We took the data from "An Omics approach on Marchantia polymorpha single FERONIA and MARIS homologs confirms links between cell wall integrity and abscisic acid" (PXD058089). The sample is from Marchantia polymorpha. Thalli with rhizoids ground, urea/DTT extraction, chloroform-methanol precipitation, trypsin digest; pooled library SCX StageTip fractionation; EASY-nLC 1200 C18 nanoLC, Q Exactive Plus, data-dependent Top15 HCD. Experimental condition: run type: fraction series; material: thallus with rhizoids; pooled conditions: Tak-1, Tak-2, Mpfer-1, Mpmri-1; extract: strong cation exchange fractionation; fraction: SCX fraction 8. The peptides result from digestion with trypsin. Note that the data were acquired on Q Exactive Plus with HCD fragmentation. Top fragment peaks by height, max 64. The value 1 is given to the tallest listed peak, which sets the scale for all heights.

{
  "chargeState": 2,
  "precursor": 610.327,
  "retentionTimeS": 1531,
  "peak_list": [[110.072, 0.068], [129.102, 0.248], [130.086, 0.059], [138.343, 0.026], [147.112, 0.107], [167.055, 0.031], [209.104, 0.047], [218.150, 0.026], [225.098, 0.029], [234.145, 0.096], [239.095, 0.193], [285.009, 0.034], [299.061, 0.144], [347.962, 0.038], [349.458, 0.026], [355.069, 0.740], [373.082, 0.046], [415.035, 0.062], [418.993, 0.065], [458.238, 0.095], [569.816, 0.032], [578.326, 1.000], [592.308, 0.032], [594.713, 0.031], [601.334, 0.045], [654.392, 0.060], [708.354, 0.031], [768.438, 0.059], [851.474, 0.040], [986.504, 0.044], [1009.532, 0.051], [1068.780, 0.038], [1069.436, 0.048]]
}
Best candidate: ARLEAINM(ox)ASK, probability 90%
Molecular formula: C50H90N16O17S; Bonds covered: 5 of 10; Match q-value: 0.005; From protein: ATP synthase epsilon chain, chloroplastic (atpE, P06285); Residues: 124-134; Species: Marchantia polymorpha; Precursor neutral mass: 1218.639 Da; Residues the ladder does not order: A1-I6
Identified fragments: y1 = 147.112; y2 = 234.145; b6 = 654.392; b7 = 768.438; b8^2 = 458.238; b9 = 986.504; y1-H2O = 129.102; y1-NH3 = 130.086; b8-CH4SO = 851.474; parent-CH4SO^2 = 578.326